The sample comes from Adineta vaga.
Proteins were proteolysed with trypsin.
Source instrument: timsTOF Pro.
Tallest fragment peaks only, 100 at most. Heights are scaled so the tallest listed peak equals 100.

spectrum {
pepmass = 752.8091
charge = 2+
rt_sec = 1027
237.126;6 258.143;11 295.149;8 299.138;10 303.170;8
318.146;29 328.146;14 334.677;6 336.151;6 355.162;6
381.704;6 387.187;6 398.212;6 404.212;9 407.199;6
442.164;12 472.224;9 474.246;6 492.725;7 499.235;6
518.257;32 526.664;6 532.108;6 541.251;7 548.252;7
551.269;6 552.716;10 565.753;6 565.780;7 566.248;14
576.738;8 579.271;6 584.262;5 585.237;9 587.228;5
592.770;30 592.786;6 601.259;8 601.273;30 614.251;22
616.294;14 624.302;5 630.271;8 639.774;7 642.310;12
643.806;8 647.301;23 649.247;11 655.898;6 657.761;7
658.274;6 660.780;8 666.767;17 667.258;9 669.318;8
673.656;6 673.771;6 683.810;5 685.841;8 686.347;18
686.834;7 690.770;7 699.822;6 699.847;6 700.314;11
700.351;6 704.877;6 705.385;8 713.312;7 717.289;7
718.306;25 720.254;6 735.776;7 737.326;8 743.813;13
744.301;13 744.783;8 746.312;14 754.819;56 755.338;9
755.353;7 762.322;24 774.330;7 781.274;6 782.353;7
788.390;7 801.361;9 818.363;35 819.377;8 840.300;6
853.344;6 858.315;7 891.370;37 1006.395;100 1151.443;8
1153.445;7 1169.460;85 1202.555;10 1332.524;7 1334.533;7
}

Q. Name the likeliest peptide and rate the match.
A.
* ATYYDEDENQEK, almost certain

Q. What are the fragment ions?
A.
| m/z | ion |
|---|---|
| 258.14 | y2-H2O+ |
| 318.15 | b3-H2O+ |
| 336.15 | b3+ |
| 387.19 | y3-NH3+ |
| 404.21 | y3+ |
| 442.16 | internal YYD |
| 518.26 | y4+ |
| 585.24 | y9++ |
| 614.25 | b5+ |
| 630.27 | y5-NH3+ |
| 647.30 | y5+ |
| 657.76 | y10-H2O++ |
| 666.77 | y10++ |
| 717.29 | y11++ |
| 744.30 | precursor-NH3++ |
| 762.32 | y6+ |
| 840.30 | b7-H2O+ |
| 858.32 | b7+ |
| 891.37 | y7+ |
| 1006.40 | y8+ |
| 1151.44 | y9-H2O+ |
| 1169.46 | y9+ |
| 1332.52 | y10+ |

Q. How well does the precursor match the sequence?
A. The calculated m/z is 752.8074, so the error is +2.3 ppm.